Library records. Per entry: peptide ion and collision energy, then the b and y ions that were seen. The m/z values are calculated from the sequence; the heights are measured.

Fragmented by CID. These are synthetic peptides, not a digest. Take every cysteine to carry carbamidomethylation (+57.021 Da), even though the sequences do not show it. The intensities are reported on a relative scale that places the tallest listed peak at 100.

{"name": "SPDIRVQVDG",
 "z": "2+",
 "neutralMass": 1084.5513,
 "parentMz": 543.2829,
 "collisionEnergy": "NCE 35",
 "productMz": [185.092, 191.066, 290.135, 300.119, 398.719, 413.203, 418.193, 448.253, 451.241, 499.767, 505.767, 517.262, 569.304, 668.373, 673.363, 786.447, 796.431, 895.500, 901.474],
 "h": [4, 7, 9, 9, 17, 9, 4, 32, 3, 19, 100, 5, 12, 15, 16, 7, 32, 27, 12],
 "ann": ["b2", "y2", "y3", "b3", "b7^2", "b4", "y4", "b8^2", "y8^2", "y9^2", "b9^2", "y5", "b5", "b6", "y6", "y7", "b7", "b8", "y8"]}

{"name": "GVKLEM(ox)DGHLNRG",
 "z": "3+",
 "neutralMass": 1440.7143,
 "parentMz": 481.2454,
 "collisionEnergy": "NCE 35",
 "productMz": [157.097, 285.192, 298.667, 327.178, 346.183, 384.691, 398.276, 423.705, 458.209, 459.267, 492.234, 522.730, 527.319, 548.776, 579.272, 596.326, 605.798, 643.320, 653.348, 768.375, 789.381, 915.410],
 "h": [2, 2, 13, 83, 21, 4, 19, 47, 19, 45, 13, 36, 6, 9, 85, 9, 4, 100, 9, 4, 21, 2],
 "ann": ["b2", "b3", "y5^2", "y6^2", "y3", "y7^2", "b4", "b8^2", "y8^2", "y4", "b9^2", "y9^2", "b5", "b10^2", "y10^2", "y5", "b11^2", "y11^2", "y6", "y7", "b7", "y8"]}

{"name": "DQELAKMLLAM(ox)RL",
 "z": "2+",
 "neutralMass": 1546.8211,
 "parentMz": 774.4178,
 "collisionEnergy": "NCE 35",
 "productMz": [244.093, 288.203, 373.135, 435.238, 486.219, 496.293, 506.276, 521.784, 531.812, 557.257, 588.354, 619.360, 630.820, 652.875, 685.352, 708.871, 716.904, 732.444, 816.392, 863.484, 929.476, 991.579, 1042.560, 1062.616, 1113.597, 1175.700, 1304.743],
 "h": [5, 3, 14, 5, 11, 70, 16, 3, 3, 19, 14, 22, 5, 14, 24, 92, 100, 27, 11, 32, 14, 19, 8, 19, 5, 8, 5],
 "ann": ["b2", "y2", "b3", "y3", "b4", "y8^2", "y4", "b9^2", "y9^2", "b5", "y10^2", "y5", "b11^2", "y11^2", "b6", "b12^2", "y12^2", "y6", "b7", "y7", "b8", "y8", "b9", "y9", "b10", "y10", "y11"]}

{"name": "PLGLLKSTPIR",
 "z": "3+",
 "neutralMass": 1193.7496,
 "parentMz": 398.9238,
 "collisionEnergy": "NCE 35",
 "productMz": [175.119, 193.132, 211.144, 268.166, 287.171, 288.203, 311.718, 351.219, 355.234, 381.250, 385.256, 407.761, 464.303, 486.303, 492.814, 494.334, 510.826, 549.356, 573.336, 622.429, 701.430, 810.508],
 "h": [4, 10, 18, 12, 3, 6, 7, 9, 23, 85, 52, 6, 5, 13, 100, 37, 3, 61, 36, 14, 3, 1],
 "ann": ["y1", "y3^2", "b2", "b3", "y5^2", "y2", "b6^2", "y6^2", "b7^2", "b4", "y3", "y7^2", "y8^2", "y4", "y9^2", "b5", "b10^2", "y10^2", "y5", "b6", "y6", "b8"]}

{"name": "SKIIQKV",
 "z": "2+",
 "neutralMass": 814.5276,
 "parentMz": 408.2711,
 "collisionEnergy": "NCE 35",
 "productMz": [118.086, 216.134, 246.181, 285.684, 329.218, 349.732, 364.755, 374.240, 442.302, 487.324, 570.361, 600.408, 698.456],
 "h": [3, 47, 19, 2, 33, 26, 11, 14, 17, 47, 16, 100, 16],
 "ann": ["y1", "b2", "y2", "b5^2", "b3", "b6^2", "y6^2", "y3", "b4", "y4", "b5", "y5", "b6"]}

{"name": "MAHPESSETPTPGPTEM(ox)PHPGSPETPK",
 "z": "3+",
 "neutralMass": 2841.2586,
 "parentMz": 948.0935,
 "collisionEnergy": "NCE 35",
 "productMz": [340.144, 345.213, 475.241, 523.767, 566.239, 571.309, 597.285, 653.271, 715.362, 740.303, 760.838, 789.367, 812.415, 825.359, 837.893, 869.346, 888.417, 898.877, 936.943, 970.393, 987.467, 1015.933, 1046.526, 1051.989, 1064.459, 1095.505, 1136.486, 1139.021, 1168.494, 1193.562, 1203.542, 1249.534, 1252.068, 1300.057, 1322.604, 1520.669, 1649.711, 1674.779, 1796.747],
 "h": [10, 1, 1, 3, 3, 4, 5, 2, 2, 3, 4, 2, 22, 2, 48, 13, 2, 4, 14, 11, 10, 12, 12, 2, 2, 6, 4, 8, 17, 4, 7, 5, 100, 7, 3, 3, 2, 3, 2],
 "ann": ["b3", "y3", "y9^2", "y10^2", "b5", "y5", "y11^2", "b6", "y7", "b7", "b15^2", "y15^2", "y8", "b16^2", "y16^2", "b8", "y17^2", "b17^2", "y18^2", "b9", "y19^2", "b19^2", "y10", "y20^2", "b20^2", "y21^2", "b22^2", "y22^2", "b11", "y11", "y23^2", "b24^2", "y24^2", "b25^2", "y12", "b15", "b16", "y16", "b17"]}

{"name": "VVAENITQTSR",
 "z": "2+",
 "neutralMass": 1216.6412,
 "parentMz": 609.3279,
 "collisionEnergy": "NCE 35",
 "productMz": [199.144, 262.151, 270.181, 363.199, 399.224, 410.220, 474.741, 491.257, 510.259, 513.267, 559.794, 592.305, 626.351, 705.389, 727.398, 819.432, 855.457, 948.474, 956.505, 1019.512, 1043.537],
 "h": [7, 4, 6, 22, 8, 2, 1, 23, 28, 6, 6, 100, 24, 12, 10, 28, 13, 14, 6, 59, 3],
 "ann": ["b2", "y2", "b3", "y3", "b4", "y7^2", "y8^2", "y4", "y9^2", "b5", "y10^2", "y5", "b6", "y6", "b7", "y7", "b8", "y8", "b9", "y9", "b10"]}

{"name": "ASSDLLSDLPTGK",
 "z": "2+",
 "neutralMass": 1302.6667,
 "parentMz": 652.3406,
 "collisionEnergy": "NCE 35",
 "productMz": [204.134, 246.108, 305.182, 315.676, 359.193, 361.135, 402.235, 474.219, 515.319, 573.306, 587.304, 616.822, 630.346, 674.336, 717.378, 789.362, 830.462, 902.447, 943.546, 999.499, 1058.573, 1100.547, 1145.605, 1157.568],
 "h": [1, 1, 4, 4, 2, 5, 70, 23, 22, 10, 51, 4, 28, 7, 100, 23, 64, 70, 11, 2, 6, 2, 5, 5],
 "ann": ["y2", "b3", "y3", "y6^2", "y7^2", "b4", "y4", "b5", "y5", "y11^2", "b6", "y12^2", "y6", "b7", "y7", "b8", "y8", "b9", "y9", "b10", "y10", "b11", "y11", "b12"]}

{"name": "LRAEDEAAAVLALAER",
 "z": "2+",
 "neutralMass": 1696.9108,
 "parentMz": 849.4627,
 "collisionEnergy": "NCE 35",
 "productMz": [270.192, 341.230, 375.199, 464.230, 470.272, 488.283, 513.764, 559.320, 570.306, 585.299, 605.825, 672.404, 714.342, 771.472, 785.379, 792.921, 842.509, 856.416, 913.547, 927.453, 984.584, 1026.521, 1113.626, 1139.605, 1210.643, 1228.653, 1323.727, 1357.696, 1394.764, 1428.733, 1523.806],
 "h": [3, 2, 2, 4, 9, 6, 8, 5, 2, 78, 1, 9, 13, 10, 7, 3, 7, 2, 12, 10, 28, 10, 100, 7, 13, 19, 7, 5, 4, 17, 20],
 "ann": ["b2", "b3", "y3", "b9^2", "b4", "y4", "b10^2", "y5", "b11^2", "b5", "b12^2", "y6", "b6", "y7", "b7", "y15^2", "y8", "b8", "y9", "b9", "y10", "b10", "y11", "b11", "b12", "y12", "b13", "y13", "b14", "y14", "b15"]}

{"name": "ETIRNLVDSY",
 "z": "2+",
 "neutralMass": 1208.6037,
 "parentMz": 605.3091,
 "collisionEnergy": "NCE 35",
 "productMz": [182.081, 269.113, 384.140, 413.743, 471.256, 483.209, 500.283, 514.772, 540.788, 596.293, 614.326, 710.336, 727.410, 826.478, 866.437, 941.505, 979.521, 1028.537],
 "h": [13, 30, 36, 3, 8, 15, 9, 59, 1, 17, 3, 13, 29, 100, 5, 39, 4, 19],
 "ann": ["y1", "y2", "y3", "b7^2", "b8^2", "y4", "b4", "b9^2", "y9^2", "y5", "b5", "y6", "b6", "b7", "y7", "b8", "y8", "b9"]}

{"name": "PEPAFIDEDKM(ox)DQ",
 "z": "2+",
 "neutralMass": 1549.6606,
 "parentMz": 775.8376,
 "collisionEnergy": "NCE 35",
 "productMz": [227.103, 262.103, 324.155, 391.155, 395.193, 409.139, 537.234, 542.261, 571.772, 578.745, 614.264, 645.290, 652.261, 655.345, 662.790, 702.803, 727.311, 781.303, 896.330, 899.415, 1009.414, 1014.441, 1142.536, 1156.483, 1227.520, 1289.572, 1324.573, 1404.599],
 "h": [5, 2, 2, 3, 6, 5, 12, 11, 1, 1, 1, 8, 19, 21, 100, 53, 6, 5, 55, 6, 41, 11, 9, 23, 3, 3, 43, 8],
 "ann": ["b2", "y2", "b3", "y6^2", "b4", "y3", "y4", "b5", "b10^2", "y9^2", "y10^2", "b11^2", "y5", "b6", "y11^2", "b12^2", "y12^2", "y6", "y7", "b8", "y8", "b9", "b10", "y9", "y10", "b11", "y11", "b12"]}

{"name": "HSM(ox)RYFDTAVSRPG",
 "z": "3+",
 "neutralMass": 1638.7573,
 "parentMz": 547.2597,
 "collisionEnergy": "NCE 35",
 "productMz": [173.092, 225.098, 258.150, 329.193, 344.193, 346.153, 372.134, 401.706, 416.225, 419.687, 475.241, 477.200, 515.294, 528.235, 563.243, 586.331, 612.777, 634.823, 656.293, 687.378, 691.298, 708.340, 734.344, 802.405, 838.366, 949.474, 953.393, 1125.478],
 "h": [5, 18, 2, 5, 4, 8, 2, 2, 45, 21, 2, 41, 100, 38, 75, 38, 18, 8, 8, 36, 2, 81, 20, 15, 4, 4, 5, 2],
 "ann": ["y2", "b2", "y5^2", "y3", "y7^2", "b5^2", "b3", "y8^2", "y4", "b6^2", "y9^2", "b7^2", "y5", "b4", "b9^2", "y6", "b10^2", "y11^2", "b11^2", "y7", "b5", "y12^2", "b12^2", "y8", "b6", "y9", "b7", "b9"]}